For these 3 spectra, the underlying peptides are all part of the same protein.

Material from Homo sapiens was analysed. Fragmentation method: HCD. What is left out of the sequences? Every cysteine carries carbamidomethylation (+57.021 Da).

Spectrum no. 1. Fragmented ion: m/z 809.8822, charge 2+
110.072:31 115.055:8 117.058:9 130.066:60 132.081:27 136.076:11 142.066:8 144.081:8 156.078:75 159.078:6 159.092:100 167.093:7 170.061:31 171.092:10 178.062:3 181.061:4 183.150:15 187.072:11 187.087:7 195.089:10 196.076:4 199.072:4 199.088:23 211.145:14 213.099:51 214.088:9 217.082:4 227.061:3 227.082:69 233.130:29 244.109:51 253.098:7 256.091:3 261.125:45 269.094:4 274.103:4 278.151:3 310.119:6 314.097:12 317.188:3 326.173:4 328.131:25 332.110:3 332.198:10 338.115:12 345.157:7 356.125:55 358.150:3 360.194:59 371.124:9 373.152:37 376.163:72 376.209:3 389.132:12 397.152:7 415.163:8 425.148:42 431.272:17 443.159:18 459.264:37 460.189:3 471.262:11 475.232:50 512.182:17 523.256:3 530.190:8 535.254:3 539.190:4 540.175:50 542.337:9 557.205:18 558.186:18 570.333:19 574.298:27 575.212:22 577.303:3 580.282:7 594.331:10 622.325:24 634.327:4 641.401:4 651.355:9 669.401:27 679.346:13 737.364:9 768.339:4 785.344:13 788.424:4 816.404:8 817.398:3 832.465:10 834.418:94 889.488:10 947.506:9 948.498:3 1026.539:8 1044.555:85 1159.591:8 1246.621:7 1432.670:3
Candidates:
  WGESDPLPYVVYGH (99%)
Peaks accounted for: [(156.078, "y1 +H"), (213.099, "y2 +G"), (376.163, "y3 +Y"), (475.232, "y4 +V"), (574.298, "y5 +V"), (737.364, "y6 +Y"), (834.418, "y7 +P"), (947.506, "y8 +L"), (1044.555, "y9 +P"), (1159.591, "y10 +D"), (1246.621, "y11 +S"), (1432.670, "y13 +GE"), (244.109, "b2 +WG"), (373.152, "b3 +E"), (460.189, "b4 +S"), (575.212, "b5 +D"), (785.344, "b7 +PL"), (195.089, "y2-H2O"), (358.150, "y3-H2O"), (557.205, "b5-H2O"), (345.157, "a3"), (159.078, "internal GE-CO"), (183.150, "internal PL-CO"), (187.072, "internal GE"), (199.072, "internal ES-H2O"), (211.145, "internal PL"), (217.082, "internal ES"), (233.130, "internal PY-CO"), (261.125, "internal PY"), (274.103, "internal GES"), (314.097, "internal ESD-H2O"), (326.173, "internal DPL"), (332.110, "internal ESD"), (360.194, "internal PYV"), (389.132, "internal GESD"), (459.264, "internal PYVV"), (471.262, "internal PLPY"), (570.333, "internal PLPYV"), (622.325, "internal PYVVY"), (669.401, "internal PLPYVV"), (679.346, "internal PYVVYG"), (110.072, "imm H"), (136.076, "imm Y"), (159.092, "imm W")]

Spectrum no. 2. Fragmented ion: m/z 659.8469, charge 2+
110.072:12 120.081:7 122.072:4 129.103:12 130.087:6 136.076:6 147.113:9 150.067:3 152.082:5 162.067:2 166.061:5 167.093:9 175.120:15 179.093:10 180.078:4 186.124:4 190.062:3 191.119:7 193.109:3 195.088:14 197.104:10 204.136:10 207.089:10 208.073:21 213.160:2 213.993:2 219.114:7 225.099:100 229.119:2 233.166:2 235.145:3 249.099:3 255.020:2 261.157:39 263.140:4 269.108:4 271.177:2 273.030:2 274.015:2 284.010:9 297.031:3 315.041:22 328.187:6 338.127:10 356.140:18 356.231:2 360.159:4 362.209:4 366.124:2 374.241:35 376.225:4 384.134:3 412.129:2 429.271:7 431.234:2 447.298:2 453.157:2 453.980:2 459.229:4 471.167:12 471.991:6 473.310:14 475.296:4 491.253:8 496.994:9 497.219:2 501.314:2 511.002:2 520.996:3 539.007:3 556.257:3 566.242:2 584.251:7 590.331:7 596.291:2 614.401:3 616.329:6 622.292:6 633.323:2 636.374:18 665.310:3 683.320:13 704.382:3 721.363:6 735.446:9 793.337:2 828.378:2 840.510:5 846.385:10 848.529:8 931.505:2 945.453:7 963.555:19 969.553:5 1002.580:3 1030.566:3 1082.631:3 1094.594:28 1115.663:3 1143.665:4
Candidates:
  SHMDLVYVIGGK (99%)
Peaks accounted for: [(147.113, "y1 +K"), (204.136, "y2 +G"), (261.157, "y3 +G"), (374.241, "y4 +I"), (473.310, "y5 +V"), (636.374, "y6 +Y"), (735.446, "y7 +V"), (848.529, "y8 +L"), (963.555, "y9 +D"), (1094.594, "y10 +M"), (616.329, "y11++ +H"), (225.099, "b2 +SH"), (356.140, "b3 +M"), (471.167, "b4 +D"), (584.251, "b5 +L"), (683.320, "b6 +V"), (846.385, "b7 +Y"), (945.453, "b8 +V"), (129.103, "y1-H2O"), (130.087, "y1-NH3"), (186.124, "y2-H2O"), (356.231, "y4-H2O"), (207.089, "b2-H2O"), (338.127, "b3-H2O"), (453.157, "b4-H2O"), (566.242, "b5-H2O"), (665.310, "b6-H2O"), (828.378, "b7-H2O"), (197.104, "a2"), (556.257, "a5"), (213.160, "internal LV"), (229.119, "internal DL"), (235.145, "internal VY-CO"), (263.140, "internal VY"), (269.108, "internal HM"), (328.187, "internal DLV"), (360.159, "internal MDL"), (362.209, "internal VYV"), (376.225, "internal LVY"), (384.134, "internal HMD"), (459.229, "internal MDLV"), (475.296, "internal LVYV"), (491.253, "internal DLVY"), (497.219, "internal HMDL"), (110.072, "imm H"), (136.076, "imm Y")]

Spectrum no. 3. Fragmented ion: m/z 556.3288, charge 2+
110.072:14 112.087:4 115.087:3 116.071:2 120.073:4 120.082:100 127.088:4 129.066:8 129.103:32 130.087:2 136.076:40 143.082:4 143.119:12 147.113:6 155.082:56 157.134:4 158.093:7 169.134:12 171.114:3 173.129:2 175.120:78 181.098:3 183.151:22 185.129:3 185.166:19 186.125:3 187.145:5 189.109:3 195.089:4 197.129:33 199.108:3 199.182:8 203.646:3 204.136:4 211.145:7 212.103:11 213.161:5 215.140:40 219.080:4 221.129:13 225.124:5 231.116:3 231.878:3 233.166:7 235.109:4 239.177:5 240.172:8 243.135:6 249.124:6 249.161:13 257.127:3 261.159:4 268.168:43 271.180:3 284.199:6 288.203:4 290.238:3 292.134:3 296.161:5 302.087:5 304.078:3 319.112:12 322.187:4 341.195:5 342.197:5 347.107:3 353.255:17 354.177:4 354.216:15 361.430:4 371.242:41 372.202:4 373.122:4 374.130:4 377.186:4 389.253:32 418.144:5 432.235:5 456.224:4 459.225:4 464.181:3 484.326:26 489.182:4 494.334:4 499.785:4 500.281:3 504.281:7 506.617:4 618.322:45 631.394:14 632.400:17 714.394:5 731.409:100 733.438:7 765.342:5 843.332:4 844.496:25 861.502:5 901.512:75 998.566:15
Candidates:
  LPGILNDTLR (99%)
Peaks accounted for: [(175.120, "y1 +R"), (288.203, "y2 +L"), (389.253, "y3 +T"), (504.281, "y4 +D"), (618.322, "y5 +N"), (731.409, "y6 +L"), (844.496, "y7 +I"), (901.512, "y8 +G"), (998.566, "y9 +P"), (499.785, "y9++"), (211.145, "b2 +LP"), (268.168, "b3 +G"), (494.334, "b5 +IL"), (158.093, "y1-NH3"), (271.180, "y2-NH3"), (371.242, "y3-H2O"), (183.151, "a2"), (240.172, "a3"), (127.088, "internal PG-CO"), (143.119, "internal GI-CO"), (155.082, "internal PG"), (171.114, "internal GI"), (187.145, "internal TL-CO"), (197.129, "internal TL-H2O"), (215.140, "internal TL"), (284.199, "internal GIL"), (112.087, "imm R-NH3")]

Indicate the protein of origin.
Kelch-like protein 40 (KLHL40, Q2TBA0).

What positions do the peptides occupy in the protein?
LPGILNDTLR (302-311), WGESDPLPYVVYGH (442-455), SHMDLVYVIGGK (459-470).

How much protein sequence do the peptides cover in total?
Of the 621 residues in the protein, the peptides cover 36, or 6%.